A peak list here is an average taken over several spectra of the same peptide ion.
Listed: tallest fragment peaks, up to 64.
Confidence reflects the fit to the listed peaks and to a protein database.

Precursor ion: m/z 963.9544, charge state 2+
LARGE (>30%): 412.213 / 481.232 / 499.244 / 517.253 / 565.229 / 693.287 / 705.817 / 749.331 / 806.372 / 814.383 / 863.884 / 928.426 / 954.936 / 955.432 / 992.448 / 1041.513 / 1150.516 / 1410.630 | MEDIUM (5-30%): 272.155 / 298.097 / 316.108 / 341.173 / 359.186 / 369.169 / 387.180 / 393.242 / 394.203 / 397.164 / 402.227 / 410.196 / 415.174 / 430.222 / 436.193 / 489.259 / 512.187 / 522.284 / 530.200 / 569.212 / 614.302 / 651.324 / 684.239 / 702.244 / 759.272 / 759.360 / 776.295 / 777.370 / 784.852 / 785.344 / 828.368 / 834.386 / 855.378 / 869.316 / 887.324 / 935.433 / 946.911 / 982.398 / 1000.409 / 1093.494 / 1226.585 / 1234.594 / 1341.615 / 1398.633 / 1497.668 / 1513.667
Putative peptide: TVASASPYGTWLQEC[Carbamidomethyl]TR, high
Formula: C83H127N23O28S; Protein match: Ferredoxin-dependent glutamate synthase, chloroplastic (GLSF, P23225); Order not fixed by the main ion series: T1-V2, C15-R17
Assignments: 517.253 (b6), 955.432 (parent-NH3 2+), 705.817 (y11 2+), 499.244 (b6-H2O), 863.884 (y15 2+), 693.287 (y5), 1410.630 (y11), 954.936 (parent-H2O 2+), 412.213 (b5-H2O), 749.331 (y12 2+), 806.372 (y6), 992.448 (y7), 565.229 (y4), 1150.516 (y9), 430.222 (b5), 828.368 (y14 2+), 777.370 (b8), 341.173 (b4-H2O), 935.433 (b10), 359.186 (b4), 1093.494 (y8), 436.193 (y3), 1497.668 (y12), 834.386 (b9), 855.378 (y15-NH3 2+), 489.259 (a6), 785.344 (y13 2+ isotope), 784.852 (y13 2+), 402.227 (a5), 272.155 (b3), 614.302 (b7), 1234.594 (b12), 759.360 (b8-H2O)

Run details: Sample from Zea mays. Fragmentation mode: CID.